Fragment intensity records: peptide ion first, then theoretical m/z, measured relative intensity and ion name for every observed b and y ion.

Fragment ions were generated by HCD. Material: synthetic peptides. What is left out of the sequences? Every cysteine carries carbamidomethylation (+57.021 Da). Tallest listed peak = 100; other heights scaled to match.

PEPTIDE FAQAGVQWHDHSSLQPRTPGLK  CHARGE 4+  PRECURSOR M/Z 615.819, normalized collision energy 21
147.113 3 y1
219.113 28 b2
347.171 22 b3
418.208 10 b4
574.298 5 b6
629.659 13 y16+++
662.682 11 y17+++
681.689 81 y18+++
705.368 100 y19+++
734.359 7 b20+++
748.054 81 y20+++
771.733 18 y21+++
772.054 21 b21+++
786.916 34 y14++

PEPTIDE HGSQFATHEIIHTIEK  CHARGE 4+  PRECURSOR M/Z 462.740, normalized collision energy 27
147.113 45 y1
195.088 20 b2
205.593 4 b4++
276.155 27 y2
314.177 25 y5++
314.646 7 b6++
373.877 26 y9+++
389.239 20 y3
407.559 35 y10+++
410.178 100 b4
431.238 6 y11+++
433.699 5 b8++
453.558 44 b12+++
487.241 39 b13+++
490.287 64 y4
491.782 6 y8++
498.220 59 b9++
554.762 80 b10++
557.247 82 b5
560.311 80 y9++
567.950 72 b15+++
570.965 31 y15+++
610.835 87 y10++
627.346 21 y5
628.284 37 b6
646.354 37 y11++
679.834 5 b12++
719.888 35 y12++
729.331 7 b7
853.514 9 y7
982.557 25 y8

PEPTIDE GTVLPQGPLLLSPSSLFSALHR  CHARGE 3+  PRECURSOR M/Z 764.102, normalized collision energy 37
159.076 12 b2
175.119 32 y1
248.653 1 y4++
258.145 60 b3
292.169 2 y5++
312.178 15 y2
365.703 3 y6++
371.229 8 b4
422.245 1 y7++
425.262 13 y3
465.761 2 y8++
468.282 5 b5
496.299 17 y4
557.804 15 y10++
583.331 46 y5
596.340 2 b6
601.320 6 y11++
653.362 1 b7
657.862 1 y12++
714.404 3 y13++
730.399 58 y6
750.414 1 b8
819.472 2 y15++
843.484 14 y7
847.983 2 y16++
863.499 1 b9
930.516 22 y8
960.539 10 y18++
976.583 3 b10
1017.548 21 y9
1114.600 100 y10
1201.632 85 y11
1314.716 53 y12
1427.801 12 y13
1540.885 3 y14
1637.937 4 y15
1694.959 10 y16

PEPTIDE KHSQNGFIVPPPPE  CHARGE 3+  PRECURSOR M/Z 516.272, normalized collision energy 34
148.060 60 y1
177.100 1 b3++
245.113 63 y2
266.161 2 b2
342.166 43 y3
400.196 15 b7++
439.219 15 y4
456.738 56 b8++
506.272 100 b9++
536.271 21 y5
554.799 19 b10++
603.325 6 b11++
635.340 1 y6
651.851 1 b12++
652.316 2 b6
700.378 1 b13++
799.385 13 b7
912.469 13 b8
1011.537 6 b9
1108.590 1 b10

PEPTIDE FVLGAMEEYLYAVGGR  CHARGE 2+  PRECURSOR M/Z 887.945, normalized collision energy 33
175.119 17 y1
232.140 9 y2
247.144 100 b2
289.162 55 y3
360.228 4 b3
388.230 28 y4
417.250 9 b4
459.267 43 y5
488.287 8 b5
619.327 5 b6
622.331 59 y6
735.415 43 y7
748.370 6 b7
898.478 67 y8
1027.521 61 y9
1156.563 66 y10
1287.604 64 y11
1358.641 23 y12
1415.662 81 y13
1528.746 36 y14

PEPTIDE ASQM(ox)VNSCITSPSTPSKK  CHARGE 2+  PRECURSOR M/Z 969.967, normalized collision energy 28
287.135 11 b3
434.170 36 b4
459.293 100 y4
533.239 28 b5
647.282 11 b6
734.314 11 b7
744.425 99 y7
826.903 32 y15++
831.457 42 y8
890.932 12 y16++
932.505 56 y9
934.448 12 y17++
1007.428 11 b9
1045.589 12 y10
1108.476 9 b10
1195.508 10 b11
1205.620 22 y11
1292.651 35 y12
1406.694 69 y13
1505.763 11 y14

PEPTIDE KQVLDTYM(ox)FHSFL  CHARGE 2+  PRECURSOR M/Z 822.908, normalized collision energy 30
132.102 29 y1
257.161 26 b2
356.229 74 b3
469.313 42 b4
503.261 64 y4
584.340 42 b5
640.311 48 b10++
650.330 40 y5
683.827 100 b11++
757.361 54 b12++
797.365 28 y6
848.451 22 b7
960.428 29 y7
995.487 40 b8
1061.476 31 y8
1142.555 28 b9
1176.503 43 y9
1289.587 45 y10
1388.656 32 y11

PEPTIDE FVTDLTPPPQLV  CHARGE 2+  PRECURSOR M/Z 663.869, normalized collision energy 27
118.086 3 y1
231.170 25 y2
247.144 20 b2
348.192 4 b3
456.282 6 y4
463.219 9 b4
553.334 22 y5
576.303 17 b5
650.387 100 y6
677.350 17 b6
751.435 21 y7
1096.567 16 b10

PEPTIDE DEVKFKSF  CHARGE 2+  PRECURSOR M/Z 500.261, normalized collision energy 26
166.086 36 y1
245.077 100 b2
253.118 52 y2
328.692 3 y5++
344.145 22 b3
374.205 2 b6++
378.226 76 y6++
381.213 12 y3
417.721 36 b7++
442.747 25 y7++
472.240 9 b4
528.282 41 y4
619.309 27 b5
656.377 77 y5
747.404 37 b6
755.445 67 y6
834.436 17 b7

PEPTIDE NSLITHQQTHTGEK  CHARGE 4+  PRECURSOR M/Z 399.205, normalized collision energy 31
147.113 37 y1
167.092 3 y3++
202.082 13 b2
217.616 4 y4++
276.155 5 y2
286.145 7 y5++
315.166 4 b3
333.177 27 y3
355.841 38 y9+++
389.523 100 y10+++
421.214 27 b11+++
427.218 69 y11+++
434.225 49 y4
464.728 11 y8++
464.913 5 y12+++
533.257 78 y9++
571.283 76 y5
583.781 71 y10++
631.318 13 b11++
640.323 32 y11++
672.331 16 y6
800.390 18 y7
928.448 23 y8

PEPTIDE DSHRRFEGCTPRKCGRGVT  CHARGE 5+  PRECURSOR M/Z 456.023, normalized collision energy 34
110.071 3 imm. H
120.066 100 y1
203.066 1 b2
219.134 1 y2
310.151 2 b7+++
325.158 2 y6++
326.667 6 b5++
329.158 4 b8+++
340.125 1 b3
344.191 4 y9+++
382.502 1 b9+++
389.205 1 y7++
400.202 4 b6++
431.217 1 y11+++
450.224 1 y12+++
464.723 10 b7++
467.256 5 y8++
489.278 9 y5
493.234 35 b8++
493.238 35 y13+++
496.226 3 b4
500.569 3 b12+++
543.267 12 b13+++
566.306 9 y10++
573.249 21 b9++
623.773 2 b10++
649.309 2 y6
686.659 3 b17+++
739.354 2 y13++

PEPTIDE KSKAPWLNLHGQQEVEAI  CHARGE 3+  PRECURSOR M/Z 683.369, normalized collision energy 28
132.102 65 y1
203.139 67 y2
216.134 6 b2
332.182 8 y3
344.229 4 b3
349.703 1 b6++
406.245 3 b7++
415.266 11 b4
431.250 2 y4
588.338 2 b10++
616.849 1 b11++
680.878 11 b12++
698.398 2 b6
744.907 24 b13++
809.428 100 b14++
811.482 2 b7
816.410 1 y7
858.963 76 b15++
923.484 96 b16++
925.525 1 b8
959.003 48 b17++
1038.609 3 b9
1175.668 3 b10